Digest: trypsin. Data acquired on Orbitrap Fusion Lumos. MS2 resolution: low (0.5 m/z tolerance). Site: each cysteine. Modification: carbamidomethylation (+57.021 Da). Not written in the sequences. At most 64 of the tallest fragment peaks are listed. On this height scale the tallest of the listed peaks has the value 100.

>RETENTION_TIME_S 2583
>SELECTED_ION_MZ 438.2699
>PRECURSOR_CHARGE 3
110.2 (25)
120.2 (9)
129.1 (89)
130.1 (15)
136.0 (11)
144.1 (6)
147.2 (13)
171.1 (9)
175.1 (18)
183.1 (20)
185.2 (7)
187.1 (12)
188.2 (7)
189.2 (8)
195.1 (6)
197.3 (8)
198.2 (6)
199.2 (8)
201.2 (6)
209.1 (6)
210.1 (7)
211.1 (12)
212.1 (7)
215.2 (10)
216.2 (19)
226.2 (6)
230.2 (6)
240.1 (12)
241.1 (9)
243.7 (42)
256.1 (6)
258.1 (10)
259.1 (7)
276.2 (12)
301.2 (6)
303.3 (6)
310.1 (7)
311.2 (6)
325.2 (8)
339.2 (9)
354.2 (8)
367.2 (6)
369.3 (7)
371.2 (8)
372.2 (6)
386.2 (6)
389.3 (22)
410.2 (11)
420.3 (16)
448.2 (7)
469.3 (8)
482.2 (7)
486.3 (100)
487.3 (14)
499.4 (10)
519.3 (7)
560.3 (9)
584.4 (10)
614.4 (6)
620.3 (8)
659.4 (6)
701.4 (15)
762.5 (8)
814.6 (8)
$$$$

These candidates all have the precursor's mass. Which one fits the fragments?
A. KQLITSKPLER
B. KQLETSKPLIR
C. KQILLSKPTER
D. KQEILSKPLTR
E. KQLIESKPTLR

Selected: D, KQEILSKPLTR. Matched b and y ions per candidate: 6 for A, 7 for B, 3 for C, 13 for D and 10 for E.

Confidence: very strong
Annotation:
  129.1 b2++
  175.1 y1
  195.1 y3++
  240.1 b2-NH3
  243.7 y4++
  258.1 y2-H2O
  276.2 y2
  386.2 b3
  389.3 y3
  469.3 y4-NH3
  486.3 y4
  487.3 y4 isotope
  499.4 b4
  519.3 b9++
  614.4 y5
  701.4 y6
  814.6 y7